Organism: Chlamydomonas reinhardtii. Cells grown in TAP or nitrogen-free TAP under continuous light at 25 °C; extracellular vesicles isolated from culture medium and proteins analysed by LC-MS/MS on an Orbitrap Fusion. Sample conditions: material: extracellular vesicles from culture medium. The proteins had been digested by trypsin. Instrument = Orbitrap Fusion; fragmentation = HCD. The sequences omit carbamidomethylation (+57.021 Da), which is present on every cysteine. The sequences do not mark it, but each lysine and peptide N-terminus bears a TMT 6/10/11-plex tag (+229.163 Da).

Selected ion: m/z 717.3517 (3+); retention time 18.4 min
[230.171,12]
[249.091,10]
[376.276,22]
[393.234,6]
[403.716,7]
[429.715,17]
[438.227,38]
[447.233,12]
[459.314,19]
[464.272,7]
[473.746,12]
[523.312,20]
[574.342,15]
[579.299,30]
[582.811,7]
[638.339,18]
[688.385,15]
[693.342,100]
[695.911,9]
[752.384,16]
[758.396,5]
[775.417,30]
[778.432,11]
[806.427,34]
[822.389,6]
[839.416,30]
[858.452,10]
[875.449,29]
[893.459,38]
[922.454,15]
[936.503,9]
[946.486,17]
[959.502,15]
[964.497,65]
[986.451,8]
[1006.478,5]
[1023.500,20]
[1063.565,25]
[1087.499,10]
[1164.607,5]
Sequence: YADNISAVTM(+15.99)SNDM(+15.99)K
Confidence: highly likely, 90%
Chemical formula: C84[13C]8H150N20[15N]2O32S2 | Calculated mass: 2149.0437 Da | Error: -4.8 ppm | Matched intensity: 82% | Cleavages seen: 14 of 14 | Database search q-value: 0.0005 | Organism: Chlamydomonas reinhardtii | Neutral mass: 2149.033 Da
What each peak is:
ion	m/z
whole tag	230.171
int TM(+15.99)	249.091
y1+	376.276
b1+	393.234
y2-CH4SO+	459.314
b2+	464.272
y2+	523.312
y3-CH4SO+	574.342
b3+	579.299
y3+	638.339
y4-CH4SO+	688.385
b4+	693.342
y4+	752.384
y5-CH4SO+	775.417
a5+	778.432
b5+	806.427
y5-NH3+	822.389
y5+	839.416
b6-H2O+	875.449
b6+	893.459
y6-CH4SO+	922.454
a7+	936.503
b7-H2O+	946.486
b7+	964.497
y6+	986.451
y7-CH4SO+	1023.500
b8+	1063.565
y7+	1087.499
b9+	1164.607